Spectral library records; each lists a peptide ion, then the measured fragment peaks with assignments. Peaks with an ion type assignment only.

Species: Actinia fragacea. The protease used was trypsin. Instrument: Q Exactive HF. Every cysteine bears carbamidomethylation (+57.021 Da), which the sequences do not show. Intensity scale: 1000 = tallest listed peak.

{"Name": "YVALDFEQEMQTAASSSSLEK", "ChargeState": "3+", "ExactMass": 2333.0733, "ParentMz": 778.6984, "mz": [101.071, 102.055, 104.053, 120.081, 136.075, 145.097, 147.112, 155.081, 173.091, 185.127, 201.122, 212.102, 230.112, 235.143, 240.096, 258.107, 258.143, 260.105, 263.138, 276.154, 277.117, 300.153, 334.174, 389.237, 447.258, 476.268, 562.283, 563.300, 650.331, 709.349, 737.364, 808.399, 838.394, 879.436, 962.467, 966.446, 980.485, 1090.530, 1091.514, 1095.496, 1108.546, 1221.563], "intensity": [245, 161, 442, 183, 604, 71, 119, 115, 103, 68, 82, 121, 66, 851, 65, 188, 76, 89, 643, 108, 77, 99, 454, 90, 91, 111, 106, 171, 213, 88, 642, 1000, 95, 599, 88, 100, 562, 108, 124, 283, 166, 85], "ion": ["Q immonium", "E immonium", "M immonium", "F immonium", "Y immonium", "int. TA-CO", "y1", "int. TA-H2O", "int. TA", "int. AL", "int. SL", "int. QT-H2O", "int. QT", "a2", "int. EQ-H2O", "int. EQ", "y2-H2O", "int. MQ", "b2", "y2", "int. FE", "int. ALD", "b3", "y3", "b4", "y4", "b5", "y5", "y6", "b6", "y7", "y8", "b7", "y9", "y10-H2O", "b8", "y10", "y11-H2O", "y11-NH3", "b9", "y11", "y12-H2O"]}
Assignment confidence: 99%